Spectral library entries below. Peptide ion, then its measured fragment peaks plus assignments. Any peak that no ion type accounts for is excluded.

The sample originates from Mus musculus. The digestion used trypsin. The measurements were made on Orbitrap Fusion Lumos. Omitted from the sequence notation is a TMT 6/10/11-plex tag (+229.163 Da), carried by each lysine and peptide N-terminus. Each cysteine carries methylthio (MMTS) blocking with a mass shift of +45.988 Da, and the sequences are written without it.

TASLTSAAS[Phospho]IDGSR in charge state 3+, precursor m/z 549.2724
158.0921 / 45 y1-17; 159.0761 / 52 internal-AS; 175.1187 / 91 y1; 230.1699 / 44 cleaved tag; 302.1456 / 29 y3-17;
319.1721 / 639 y3; 331.2177 / 56 b1; 344.1744 / 133 y7-98^2+; 402.2548 / 161 b2; 417.1726 / 28 y4-17;
423.2090 / 27 y9-98^2+; 434.1992 / 528 y4; 461.2920 / 64 a3; 471.2762 / 256 b3-18; 489.2867 / 999 b3;
547.2833 / 167 y5; 574.3759 / 175 a4; 584.3601 / 135 b4-18; 602.3708 / 727 b4; 616.3046 / 430 y6-98;
675.4234 / 39 a5; 685.4080 / 255 b5-18; 687.3417 / 901 y7-98; 703.4185 / 289 b5; 714.2817 / 95 y6;
758.3788 / 346 y8-98; 772.4399 / 370 b6-18; 785.3190 / 32 y7; 790.4504 / 186 b6; 843.4764 / 59 b7-18;
845.4103 / 463 y9-98; 856.3560 / 27 y8; 861.4871 / 80 b7; 943.3875 / 49 y9; 946.4581 / 100 y10-98;
1001.5455 / 154 b9-98
Conf.: almost certain

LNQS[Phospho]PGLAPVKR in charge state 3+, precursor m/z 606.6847
175.1188 / 27 y1; 230.1701 / 183 cleaved tag; 315.2593 / 18 a1; 343.2544 / 38 b1; 364.7527 / 29 y4^2+;
400.2714 / 29 y5^2+; 533.8506 / 194 y8^2+; 574.0229 / 999 precursor-98^3+; 654.3775 / 102 b4-98; 689.4116 / 23 y11-98^2+;
711.4716 / 34 y4-17; 728.4985 / 28 y4; 808.4515 / 16 b6-98; 1066.6932 / 16 y8
Conf.: almost certain

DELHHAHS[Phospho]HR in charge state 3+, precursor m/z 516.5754
110.0712 / 982 immonium H; 175.1187 / 326 y1; 181.1082 / 80 internal-HA-28; 209.1030 / 189 internal-HA; 259.6328 / 40 y4-98^2+;
295.1511 / 142 y2-17; 312.1778 / 199 y2; 345.1970 / 132 b1; 346.1620 / 44 internal-HHA; 362.6943 / 52 b4^2+;
363.6807 / 409 y6-98^2+; 381.1990 / 150 y3-98; 412.6685 / 39 y6^2+; 431.2242 / 224 b5^2+; 432.2104 / 57 y7-98^2+;
446.2444 / 106 a2; 466.7430 / 121 b6^2+; 474.2396 / 511 b2; 483.9147 / 745 precursor-98^3+; 518.2581 / 618 y4-98;
535.2724 / 47 b7^2+; 559.3290 / 118 a3; 569.7825 / 46 b8-98^2+; 587.3237 / 757 b3; 589.2953 / 725 y5-98;
638.3113 / 41 b9-98^2+; 696.3876 / 377 a4; 724.3827 / 999 b4; 726.3542 / 256 y6-98; 861.4413 / 90 b5;
932.4802 / 78 b6
Conf.: almost certain

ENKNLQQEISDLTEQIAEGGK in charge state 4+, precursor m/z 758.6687
101.0708 / 70 immonium Q; 102.0548 / 90 immonium E; 201.0867 / 70 internal-AE; 230.1699 / 280 cleaved tag; 231.0973 / 94 internal-TE;
240.0976 / 147 internal-QE-18; 258.1082 / 104 internal-QE; 359.1554 / 60 internal-TEQ; 376.2754 / 220 y1; 433.2970 / 363 y2;
472.7814 / 90 b4^2+; 490.3184 / 999 y3; 529.3232 / 144 b5^2+; 593.3530 / 229 b6^2+; 601.3511 / 145 y4-18;
619.3610 / 645 y4; 657.3820 / 175 b7^2+; 657.8826 / 193 b7^2+ M+1; 690.3981 / 907 y5; 721.9037 / 540 b8^2+;
722.4044 / 677 b8^2+ M+1; 778.4451 / 325 b9^2+; 778.9464 / 438 b9^2+ M+1; 803.4818 / 113 y6; 821.9612 / 106 b10^2+;
822.4630 / 194 b10^2+ M+1; 870.9644 / 105 b11-17^2+; 879.4748 / 645 b11^2+; 936.0165 / 251 b12^2+; 936.5179 / 477 b12^2+ M+1;
977.5341 / 115 b13-18^2+; 978.0362 / 446 b13-17^2+; 986.5400 / 85 b13^2+; 1051.0612 / 94 b14^2+; 1115.0907 / 79 b15^2+
Conf.: almost certain

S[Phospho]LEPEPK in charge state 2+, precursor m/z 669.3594
230.1702 / 174 cleaved tag; 350.2157 / 10 y4^2+; 369.1743 / 11 a1; 376.2759 / 22 y1; 397.1688 / 62 b1;
412.2760 / 73 b2-98; 473.3287 / 395 y2; 541.3186 / 132 b3-98; 584.3608 / 15 y3-18; 602.3701 / 18 y3;
611.3009 / 24 a3; 620.3712 / 999 precursor-98^2+; 639.2955 / 113 b3; 660.3546 / 52 precursor-18^2+; 699.4240 / 353 y4;
767.4138 / 67 b5-98; 810.4560 / 39 y5-18; 828.4665 / 41 y5; 865.3906 / 40 b5; 941.5503 / 47 y6
Conf.: almost certain

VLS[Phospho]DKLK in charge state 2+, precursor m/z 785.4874
230.1699 / 99 cleaved tag; 301.2434 / 20 a1; 329.2384 / 36 b1; 376.2757 / 40 y1; 442.3226 / 17 b2;
511.3441 / 14 b3-98; 572.3785 / 11 y6-98^2+; 626.3712 / 32 b4-98; 736.4943 / 999 precursor-98^2+; 846.6176 / 46 y3;
961.6442 / 14 y4; 1030.6659 / 24 y5-98; 1143.7502 / 31 y6-98
Conf.: almost certain